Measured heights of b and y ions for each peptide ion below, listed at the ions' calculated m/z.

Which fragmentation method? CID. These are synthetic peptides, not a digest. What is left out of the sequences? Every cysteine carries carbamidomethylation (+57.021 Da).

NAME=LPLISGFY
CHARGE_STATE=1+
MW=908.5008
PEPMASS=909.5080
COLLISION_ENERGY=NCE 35
m/z | Intensität | Zuordnung
----- | ----- | -----
728.434 | 100 | b7
324.228 | 29 | b3
437.312 | 23 | b4
586.287 | 22 | y5
581.366 | 19 | b6
796.424 | 19 | y7
524.344 | 16 | b5
473.203 | 12 | y4
699.371 | 4 | y6
329.150 | 2 | y2
386.171 | 2 | y3

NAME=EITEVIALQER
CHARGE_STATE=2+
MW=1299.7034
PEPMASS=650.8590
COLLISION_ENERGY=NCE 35
m/z | Intensität | Zuordnung
----- | ----- | -----
729.425 | 100 | y6
586.338 | 84 | y10 2+
545.304 | 63 | y4
572.293 | 39 | b5
828.494 | 32 | y7
756.414 | 27 | b7
1058.584 | 27 | y9
529.796 | 21 | y9 2+
473.224 | 13 | b4
957.536 | 12 | y8
616.341 | 8 | y5
243.134 | 4 | b2
414.751 | 3 | y7 2+
479.272 | 3 | y8 2+
685.377 | 3 | b6
304.162 | 2 | y2
344.182 | 2 | b3
432.220 | 2 | y3
869.498 | 2 | b8
1171.668 | 2 | y10

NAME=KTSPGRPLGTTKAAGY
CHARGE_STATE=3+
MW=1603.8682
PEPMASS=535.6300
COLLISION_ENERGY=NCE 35
m/z | Intensität | Zuordnung
----- | ----- | -----
738.894 | 100 | y15 2+
688.370 | 57 | y14 2+
644.854 | 14 | y13 2+
712.404 | 11 | b15 2+
711.367 | 10 | y7
509.272 | 5 | y5
471.256 | 4 | b5
648.375 | 4 | b13 2+
182.081 | 3 | y1
489.766 | 3 | y10 2+
610.320 | 3 | y6
239.103 | 2 | y2
447.761 | 2 | b9 2+
498.285 | 2 | b10 2+
612.857 | 2 | b12 2+
627.357 | 2 | b6
683.894 | 2 | b14 2+
230.150 | 1 | b2
441.240 | 1 | y9 2+
548.809 | 1 | b11 2+
596.328 | 1 | y12 2+
724.410 | 1 | b7
978.525 | 1 | y10

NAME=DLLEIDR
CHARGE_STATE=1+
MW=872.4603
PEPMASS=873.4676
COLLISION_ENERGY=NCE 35
m/z | Intensität | Zuordnung
----- | ----- | -----
758.441 | 100 | y6
403.230 | 9 | y3
471.245 | 7 | b4
645.357 | 3 | y5
342.202 | 2 | b3
584.329 | 2 | b5
290.146 | 1 | y2
532.273 | 1 | y4
699.356 | 1 | b6

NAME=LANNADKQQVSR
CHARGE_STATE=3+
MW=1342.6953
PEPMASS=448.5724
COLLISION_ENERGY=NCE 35
m/z | Intensität | Zuordnung
----- | ----- | -----
580.294 | 100 | y10 2+
615.813 | 29 | y11 2+
523.273 | 15 | y9 2+
466.251 | 13 | y8 2+
430.733 | 11 | y7 2+
361.219 | 10 | y3
185.128 | 9 | b2
262.151 | 6 | y2
489.278 | 6 | y4
492.249 | 6 | b9 2+
617.337 | 6 | y5
373.219 | 4 | y6 2+
428.220 | 4 | b8 2+
484.251 | 4 | b5
299.171 | 2 | b3
413.214 | 2 | b4
541.783 | 2 | b10 2+
599.278 | 2 | b6
727.373 | 2 | b7
364.190 | 1 | b7 2+

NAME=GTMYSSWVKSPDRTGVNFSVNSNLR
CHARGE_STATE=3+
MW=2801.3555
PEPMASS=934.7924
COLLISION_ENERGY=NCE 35
m/z | Intensität | Zuordnung
----- | ----- | -----
881.945 | 100 | y16 2+
945.993 | 61 | y17 2+
995.527 | 49 | y18 2+
838.429 | 44 | y15 2+
1175.599 | 44 | y21 2+
732.389 | 35 | y13 2+
1257.130 | 35 | y22 2+
1088.567 | 30 | y19 2+
1132.083 | 29 | y20 2+
912.392 | 22 | b8
876.922 | 16 | b16 2+
1050.533 | 14 | y9
789.421 | 12 | y7
1127.519 | 11 | b10
1149.601 | 8 | y10
1206.623 | 8 | y11
1339.599 | 8 | b12
702.389 | 7 | y6
813.324 | 7 | b7
1157.550 | 7 | b21 2+
603.321 | 6 | y5
827.388 | 6 | b15 2+
1050.994 | 6 | b19 2+
1322.651 | 6 | y23 2+
1307.670 | 5 | y12
540.212 | 4 | b5
627.244 | 4 | b6
748.354 | 4 | b13 2+
798.877 | 4 | b14 2+
1314.629 | 4 | b24 2+
612.790 | 3 | b11 2+
1007.478 | 3 | b18 2+
1040.487 | 3 | b9
1258.087 | 3 | b23 2+
453.180 | 2 | b4
670.303 | 2 | b12 2+
1100.528 | 2 | b20 2+
1463.771 | 2 | y13
395.214 | 1 | y7 2+
575.304 | 1 | y10 2+
1224.572 | 1 | b11
1596.748 | 1 | b14

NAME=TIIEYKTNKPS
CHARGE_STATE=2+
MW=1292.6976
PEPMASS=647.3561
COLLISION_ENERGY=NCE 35
m/z | Intensität | Zuordnung
----- | ----- | -----
540.290 | 100 | y9 2+
1091.609 | 57 | b9
837.446 | 38 | y7
1079.573 | 37 | y9
966.489 | 30 | y8
546.288 | 25 | y5
203.103 | 18 | y2
674.383 | 17 | y6
215.139 | 14 | b2
620.329 | 11 | b5
457.266 | 10 | b4
963.515 | 9 | b8
419.227 | 8 | y7 2+
849.472 | 7 | b7
483.748 | 6 | y8 2+
594.835 | 6 | b10 2+
328.223 | 5 | b3
596.832 | 5 | y10 2+
331.198 | 4 | y3
748.424 | 4 | b6
445.241 | 3 | y4
482.261 | 1 | b8 2+

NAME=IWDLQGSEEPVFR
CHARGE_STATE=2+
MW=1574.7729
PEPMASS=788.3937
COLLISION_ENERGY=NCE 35
m/z | Intensität | Zuordnung
----- | ----- | -----
920.447 | 100 | y8
518.309 | 66 | y4
1048.506 | 41 | y9
415.198 | 36 | b3
656.340 | 30 | b5
1276.617 | 29 | y11
647.351 | 27 | y5
1058.479 | 27 | b9
863.426 | 20 | y7
776.394 | 17 | y6
1161.590 | 15 | y10
528.282 | 13 | b4
300.171 | 10 | b2
929.436 | 10 | b8
713.362 | 8 | b6
731.852 | 7 | y12 2+
322.187 | 6 | y2
1254.600 | 5 | b11
1401.668 | 5 | b12
638.812 | 3 | y11 2+
800.394 | 2 | b7
581.299 | 1 | y10 2+

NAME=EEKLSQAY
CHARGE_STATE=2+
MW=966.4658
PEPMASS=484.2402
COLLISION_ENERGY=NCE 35
m/z | Intensität | Zuordnung
----- | ----- | -----
182.081 | 100 | y1
253.118 | 41 | y2
381.177 | 22 | y3
786.399 | 22 | b7
468.209 | 18 | y4
393.703 | 16 | b7 2+
581.293 | 10 | y5
709.388 | 10 | y6
715.362 | 6 | b6
259.092 | 3 | b2
500.271 | 3 | b4
419.719 | 1 | y7 2+
587.304 | 1 | b5

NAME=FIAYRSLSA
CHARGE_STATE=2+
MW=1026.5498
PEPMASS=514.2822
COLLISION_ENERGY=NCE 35
m/z | Intensität | Zuordnung
----- | ----- | -----
767.405 | 100 | y7
261.160 | 23 | b2
469.758 | 18 | b8 2+
851.477 | 18 | b7
696.367 | 13 | y6
177.087 | 5 | y2
332.197 | 5 | b3
533.304 | 4 | y5
651.361 | 3 | b5
384.206 | 2 | y7 2+
495.260 | 2 | b4
377.203 | 1 | y4
426.242 | 1 | b7 2+
738.393 | 1 | b6
880.489 | 1 | y8

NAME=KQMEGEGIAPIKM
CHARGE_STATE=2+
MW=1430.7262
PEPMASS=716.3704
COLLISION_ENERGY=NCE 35
m/z | Intensität | Zuordnung
----- | ----- | -----
944.451 | 100 | b9
1154.587 | 75 | b11
488.290 | 52 | y4
1175.580 | 36 | y11
873.413 | 34 | b8
559.327 | 30 | y5
915.497 | 22 | y9
1303.638 | 22 | y12
278.153 | 21 | y2
729.433 | 14 | y7
1044.539 | 14 | y10
703.308 | 13 | b6
652.323 | 12 | y12 2+
517.244 | 6 | b4
641.845 | 6 | b12 2+
1041.503 | 5 | b10
521.255 | 4 | b10 2+
672.411 | 4 | y6
391.237 | 3 | y3
760.329 | 3 | b7
858.475 | 3 | y8
257.161 | 2 | b2
388.201 | 2 | b3
574.265 | 2 | b5
577.797 | 2 | b11 2+
1282.682 | 2 | b12
472.729 | 1 | b9 2+
588.294 | 1 | y11 2+

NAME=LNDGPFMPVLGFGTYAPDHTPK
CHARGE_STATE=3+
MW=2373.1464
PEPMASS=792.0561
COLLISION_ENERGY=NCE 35
m/z | Intensität | Zuordnung
----- | ----- | -----
1074.017 | 100 | y20 2+
987.993 | 81 | y18 2+
1016.503 | 72 | y19 2+
800.412 | 40 | y15 2+
865.932 | 30 | y16 2+
694.352 | 12 | y6
939.466 | 11 | y17 2+
775.344 | 9 | b7
765.389 | 8 | y7
1066.001 | 7 | b20 2+
1131.038 | 7 | y21 2+
343.161 | 6 | b3
645.809 | 6 | y12 2+
1086.521 | 6 | y10
702.351 | 5 | y13 2+
928.452 | 5 | y8
400.183 | 4 | b4
383.198 | 3 | y7 2+
644.304 | 3 | b6
1029.500 | 3 | y9
1290.611 | 3 | y12
482.272 | 2 | y4
543.764 | 2 | y10 2+
228.134 | 1 | b2
345.213 | 1 | y3
464.730 | 1 | y8 2+
515.254 | 1 | y9 2+
617.299 | 1 | y11 2+
751.886 | 1 | y14 2+
971.466 | 1 | b9
1015.477 | 1 | b19 2+
1084.550 | 1 | b10
1233.590 | 1 | y11